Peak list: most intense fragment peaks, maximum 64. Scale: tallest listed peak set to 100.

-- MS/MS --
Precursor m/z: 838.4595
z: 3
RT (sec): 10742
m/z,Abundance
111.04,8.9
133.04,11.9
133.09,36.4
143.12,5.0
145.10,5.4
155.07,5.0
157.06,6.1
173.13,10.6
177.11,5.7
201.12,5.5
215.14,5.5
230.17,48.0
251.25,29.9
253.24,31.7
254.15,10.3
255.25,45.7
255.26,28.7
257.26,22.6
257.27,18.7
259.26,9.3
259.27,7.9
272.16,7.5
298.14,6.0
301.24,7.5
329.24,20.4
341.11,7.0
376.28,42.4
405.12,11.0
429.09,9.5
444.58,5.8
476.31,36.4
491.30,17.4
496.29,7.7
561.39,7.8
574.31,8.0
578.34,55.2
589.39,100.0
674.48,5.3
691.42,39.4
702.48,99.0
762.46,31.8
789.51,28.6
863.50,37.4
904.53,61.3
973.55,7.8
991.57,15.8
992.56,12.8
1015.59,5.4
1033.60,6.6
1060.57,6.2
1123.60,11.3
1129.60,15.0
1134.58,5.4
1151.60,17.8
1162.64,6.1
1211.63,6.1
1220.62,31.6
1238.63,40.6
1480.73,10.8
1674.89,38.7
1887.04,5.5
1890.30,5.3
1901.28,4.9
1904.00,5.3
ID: [TMT6plex]-VFLLSDSC[Carbamidomethyl]SIEGITALSDK[TMT6plex] 99%
Molecular formula: C105[13C]8H187N23[15N]2O36S | Calculated mass: 2512.3500 Da | Precursor error: +2.6 ppm | Share of listed intensity explained: 65% | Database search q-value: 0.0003 | From protein: Long-chain-fatty-acid--CoA ligase (A0A3Q2E8G2) | Species: Cyprinodon variegatus | Neutral mass: 2512.357 Da | Residues the ladder does not order: G12-I13
Ions assigned: 133.04 (immonium C(cam)) | 173.13 (int(LS-CO)) | 201.12 (int(LS)) | 215.14 (int(IT)) | 230.17 (whole tag) | 254.15 (int(GIT-H2O)) | 272.16 (int(GIT)) | 301.24 (a1) | 329.24 (b1) | 376.28 (y1) | 476.31 (b2) | 491.30 (y2) | 561.39 (a3) | 578.34 (y3) | 589.39 (b3) | 674.48 (a4) | 691.42 (y4) | 702.48 (b4) | 762.46 (y5) | 789.51 (b5) | 863.50 (y6) | 904.53 (b6) | 973.55 (b7-H2O) | 991.57 (b7) | 1033.60 (y8) | 1123.60 (a8) | 1151.60 (b8) | 1162.64 (y9) | 1220.62 (b9-H2O) | 1238.63 (b9)

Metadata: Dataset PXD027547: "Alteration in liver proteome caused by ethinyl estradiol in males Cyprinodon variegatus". The material is from Cyprinodon variegatus. Sample details: run type: fraction series; material: liver; sex: male; TMT mix: 5 ethinyl estradiol 100 ng/L pools and 5 solvent control (DMSO) pools; time: 7 days exposure. Protease for the digest: trypsin. Measurements were performed with LTQ Orbitrap Elite as the instrument.